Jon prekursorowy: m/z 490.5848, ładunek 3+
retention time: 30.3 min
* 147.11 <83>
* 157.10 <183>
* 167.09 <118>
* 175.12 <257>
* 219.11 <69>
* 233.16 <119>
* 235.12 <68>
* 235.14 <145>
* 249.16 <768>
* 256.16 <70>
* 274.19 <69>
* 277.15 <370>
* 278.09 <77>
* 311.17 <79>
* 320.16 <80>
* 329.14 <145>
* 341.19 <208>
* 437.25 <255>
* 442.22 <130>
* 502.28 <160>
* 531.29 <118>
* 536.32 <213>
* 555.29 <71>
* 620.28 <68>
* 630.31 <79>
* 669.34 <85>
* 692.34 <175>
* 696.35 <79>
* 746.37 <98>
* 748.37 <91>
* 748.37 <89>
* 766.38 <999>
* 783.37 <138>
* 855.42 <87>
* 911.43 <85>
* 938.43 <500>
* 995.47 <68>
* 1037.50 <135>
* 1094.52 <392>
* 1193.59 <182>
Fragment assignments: {"y1+ +K": 147.11, "y2+ +H(+57.02)": 341.19, "y4+ +VD": 555.29, "y5+ +N": 669.34, "y6+ +P": 766.38, "y8+ +GD": 938.43, "y9+ +V": 1037.50, "y10+ +G": 1094.52, "y11+ +V": 1193.59, "b2+ +LY": 277.15, "y6-H2O+": 748.37, "a2+": 249.16, "int VG": 157.10, "int VGV": 256.16, "int PNV": 311.17, "int YVG": 320.16, "int NVD": 329.14, "int PNVDH(+57.02)": 620.28}
Likeliest peptide: LYVGVGDPNVDH(+57.02)K [90%]
Mods: carbamidomethylation on H12; Chemical formula: C65H100N18O21; Monoisotopic mass: 1468.7310 Da; Explained intensity: 63%; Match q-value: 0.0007; Observed mass: 1468.733 Da; Stretches of unproven order: L1-Y2, G6-D7, V10-D11

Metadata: Organism of origin: Arabidopsis thaliana. Proteins were cut into peptides with trypsin. The data were collected using HCD fragmentation.